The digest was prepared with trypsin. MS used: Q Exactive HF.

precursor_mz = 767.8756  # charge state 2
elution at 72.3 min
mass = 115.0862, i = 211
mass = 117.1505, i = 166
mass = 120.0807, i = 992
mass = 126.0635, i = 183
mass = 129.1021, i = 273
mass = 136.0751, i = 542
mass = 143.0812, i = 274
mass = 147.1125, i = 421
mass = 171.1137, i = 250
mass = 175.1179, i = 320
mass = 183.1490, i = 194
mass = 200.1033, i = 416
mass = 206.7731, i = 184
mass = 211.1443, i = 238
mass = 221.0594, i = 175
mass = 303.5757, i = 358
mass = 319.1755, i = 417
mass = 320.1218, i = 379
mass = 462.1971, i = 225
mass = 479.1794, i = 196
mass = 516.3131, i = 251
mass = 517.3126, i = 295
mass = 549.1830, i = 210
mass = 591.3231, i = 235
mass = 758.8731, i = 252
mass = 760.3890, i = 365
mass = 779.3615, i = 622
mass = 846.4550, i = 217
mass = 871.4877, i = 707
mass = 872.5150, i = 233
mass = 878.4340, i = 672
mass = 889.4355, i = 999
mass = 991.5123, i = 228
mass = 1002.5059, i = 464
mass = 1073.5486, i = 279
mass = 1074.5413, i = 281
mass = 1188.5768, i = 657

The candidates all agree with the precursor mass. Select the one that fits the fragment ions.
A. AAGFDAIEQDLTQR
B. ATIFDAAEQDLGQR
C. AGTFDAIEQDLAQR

A

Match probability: 99%
Assigned peaks: 115.09 -> a2, 120.08 -> imm(F), 143.08 -> b2, 175.12 -> y1, 200.10 -> b3, 320.12 -> internal GFD, 462.20 -> b5, 517.31 -> y4, 758.87 -> parent-H2O^2+, 760.39 -> y6, 889.44 -> y7, 1002.51 -> y8, 1073.55 -> y9, 1188.58 -> y10